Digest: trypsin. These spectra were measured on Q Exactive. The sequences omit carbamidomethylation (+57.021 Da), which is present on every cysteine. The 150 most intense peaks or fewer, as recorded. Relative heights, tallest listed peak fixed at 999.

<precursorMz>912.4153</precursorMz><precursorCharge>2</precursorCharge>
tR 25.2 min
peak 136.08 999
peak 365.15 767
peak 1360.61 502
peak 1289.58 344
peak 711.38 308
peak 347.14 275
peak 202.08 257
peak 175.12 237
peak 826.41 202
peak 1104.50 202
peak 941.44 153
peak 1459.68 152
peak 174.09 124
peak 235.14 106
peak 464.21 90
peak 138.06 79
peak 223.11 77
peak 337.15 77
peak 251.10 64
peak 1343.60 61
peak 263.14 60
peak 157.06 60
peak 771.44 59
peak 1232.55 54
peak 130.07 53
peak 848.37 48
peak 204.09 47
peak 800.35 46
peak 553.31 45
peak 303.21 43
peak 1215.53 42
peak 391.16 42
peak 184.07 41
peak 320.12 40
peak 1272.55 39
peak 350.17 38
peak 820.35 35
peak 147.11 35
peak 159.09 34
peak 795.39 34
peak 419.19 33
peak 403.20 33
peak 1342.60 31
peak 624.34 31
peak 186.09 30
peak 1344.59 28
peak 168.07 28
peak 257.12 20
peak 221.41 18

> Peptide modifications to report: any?
None.

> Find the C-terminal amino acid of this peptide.
Arginine, written R.

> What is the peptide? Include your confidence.
NSYVAGQYDDSASYKR
Confidence: 99%

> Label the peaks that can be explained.
  136.08 Y immonium
  174.09 a2
  175.12 y1
  184.07 b2-H2O
  186.09 int(GQ)
  202.08 b2
  223.11 int(SY-CO)
  235.14 int(YV-CO)
  251.10 int(SY)
  257.12 int(AGQ)
  263.14 int(YV)
  303.21 y2
  337.15 a3
  347.14 b3-H2O
  350.17 int(SYV)
  365.15 b3
  464.21 b4
  553.31 y4
  624.34 y5
  711.38 y6
  826.41 y7
  941.44 y8
  1104.50 y9
  1215.53 y10-NH3
  1232.55 y10
  1272.55 y11-NH3
  1289.58 y11
  1342.60 y12-H2O
  1360.61 y12
  1459.68 y13

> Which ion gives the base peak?
For m/z 136.08, the assignment is Y immonium: the immonium ion of tyrosine.

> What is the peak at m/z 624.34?
You are looking at y5 at m/z 624.34, which corresponds to the last 5 residues (ASYKR), charge 1+.

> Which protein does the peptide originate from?
Glucose-6-phosphate 1-dehydrogenase (G6PD, F7DMG5), residues 145 to 160.

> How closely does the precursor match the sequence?
Calculation gives m/z 912.4134, hence an error of +2.1 ppm.